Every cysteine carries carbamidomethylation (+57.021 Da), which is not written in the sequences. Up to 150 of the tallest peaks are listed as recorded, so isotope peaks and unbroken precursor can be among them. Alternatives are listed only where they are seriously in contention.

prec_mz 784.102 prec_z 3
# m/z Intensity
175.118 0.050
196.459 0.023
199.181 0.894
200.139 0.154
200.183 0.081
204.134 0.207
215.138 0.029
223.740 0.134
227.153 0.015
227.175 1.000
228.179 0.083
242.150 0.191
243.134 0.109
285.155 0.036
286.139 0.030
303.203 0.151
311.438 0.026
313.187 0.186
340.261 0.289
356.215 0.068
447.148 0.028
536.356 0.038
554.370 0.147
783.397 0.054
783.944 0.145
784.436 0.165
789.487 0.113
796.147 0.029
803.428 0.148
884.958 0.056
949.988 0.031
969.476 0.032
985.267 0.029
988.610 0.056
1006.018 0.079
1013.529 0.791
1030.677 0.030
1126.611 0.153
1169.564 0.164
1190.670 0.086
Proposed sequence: LIILEYN[Deamidated]GATASDAKPYLLVGK
Probability correct: 0.80
Close rivals: none of these, probability 0.20
Marked peaks:
  204.134 y_2+
  303.203 y_3+
  789.487 y_7+
  988.610 y_9+
  1190.670 y_11+
  803.428 y_16++
  884.958 y_17++
  1006.018 y_19++
  227.175 b_2+
  340.261 b_3+
  199.181 a_2+
  200.139 AK internal
  215.138 LE-CO internal
  243.134 LE internal
  356.215 ILE internal
  200.183 a_2+ isotope
  228.179 b_2+ isotope

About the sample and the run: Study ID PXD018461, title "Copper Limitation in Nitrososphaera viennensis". The sample derives from Nitrososphaera viennensis EN76. Sample details: strain: EN76; material: cells; treatment: copper limitation (TETA chelator); time: 13 days; extract: TRIzol protein extract. The digestion used trypsin. The mass spectrometer was Q Exactive Plus. Fragment m/z values are singly charged equivalents where a charge could be assigned, and as recorded otherwise.